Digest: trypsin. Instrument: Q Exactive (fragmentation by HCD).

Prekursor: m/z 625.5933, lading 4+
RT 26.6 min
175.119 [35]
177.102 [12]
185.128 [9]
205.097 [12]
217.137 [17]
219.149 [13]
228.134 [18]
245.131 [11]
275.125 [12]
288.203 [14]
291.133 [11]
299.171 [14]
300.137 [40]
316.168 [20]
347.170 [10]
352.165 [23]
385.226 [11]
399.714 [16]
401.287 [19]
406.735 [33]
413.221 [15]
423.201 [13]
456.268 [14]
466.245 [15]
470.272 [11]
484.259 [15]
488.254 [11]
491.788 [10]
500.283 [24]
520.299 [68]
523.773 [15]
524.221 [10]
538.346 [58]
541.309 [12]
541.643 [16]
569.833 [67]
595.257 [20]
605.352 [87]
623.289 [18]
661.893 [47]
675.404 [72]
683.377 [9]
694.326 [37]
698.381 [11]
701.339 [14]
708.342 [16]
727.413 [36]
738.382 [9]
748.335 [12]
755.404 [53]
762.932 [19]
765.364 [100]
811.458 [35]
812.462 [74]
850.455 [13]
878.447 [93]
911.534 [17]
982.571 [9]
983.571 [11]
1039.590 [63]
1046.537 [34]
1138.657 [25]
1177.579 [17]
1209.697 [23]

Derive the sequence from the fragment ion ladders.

With m/z 625.5933 and charge 4+, the precursor has a neutral mass of 2498.344 Da.

y series, C-terminal end first, starting from the mass of water plus a proton (19.018):
y1 175.119: +156.101 = R
y2 288.203: +113.084 = L/I
y3 401.287: +113.084 = L/I
y4 538.346: +137.059 = H
y5 675.404: +137.058 = H
y6 812.462: +137.058 = H
y7 911.534: +99.072 = V
y8 982.571: +71.037 = A
y9 1039.590: +57.019 = G
y10 1138.657: +99.067 = V
y11 1209.697: +71.040 = A
How far from the last y ion to MH+? 1289.65 = a gap of unknown composition

Reading the b ions from the N-terminus, with a proton (1.007) as the start:
b ion 623.289: +622.282 = a gap of unknown composition
b ion 694.326: +71.037 = A
b ion 765.364: +71.038 = A
b ion 878.447: +113.083 = L/I
b ion 1046.537: +168.090 = possibly A + P (order not shown)
b ion 1177.579: +131.042 = M

The complement of y 1209.697 lies 113.08 from b 1177.579: L/I

Reading, N- to C-terminus: [622.282]AAL[168.090]MLAVGAVHHHLLR (unresolved stretches are given as masses). Mass does not tell L from I, so L stands for either.

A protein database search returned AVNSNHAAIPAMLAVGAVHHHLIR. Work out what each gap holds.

Gap 622.282 -> AVNSNH (622.282)
Gap 168.090 -> PA (168.090)
Peptide mass: 2498.344 Da (calculated).

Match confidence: 0.99
Interpreted peaks:
- b8, 765.364
- b9, 878.447
- y11++, 605.352
- y6, 812.462
- y5, 675.404
- y9++, 520.299
- y10++, 569.833
- y9, 1039.590
- y4, 538.346
- y12++, 661.893
- int. PAM, 300.137
- b7, 694.326
- y13++, 727.413
- y15++, 811.458
- y1, 175.119
- b11, 1046.537
- y6++, 406.735
- y10, 1138.657
- y11, 1209.697
- int. AML, 316.168
- y14++, 762.932
- y3, 401.287
- b6, 623.289
- int. AVG, 228.134
- int. ML-CO, 217.137
- y7, 911.534
- b12, 1177.579
- y15+++ isotope, 541.643
- b11++, 523.773
- int. IPAM, 413.221
- int. PAMLA, 484.259
- int. AVGA, 299.171
- y7++, 456.268
- y2, 288.203
- a9, 850.455
- y15+++, 541.309
- int. HH, 275.125
- b8-NH3, 748.335
- int. ML, 245.131
- y8 isotope, 983.571
- b10++, 488.254
- y8++, 491.788
- int. AI, 185.128
- y8, 982.571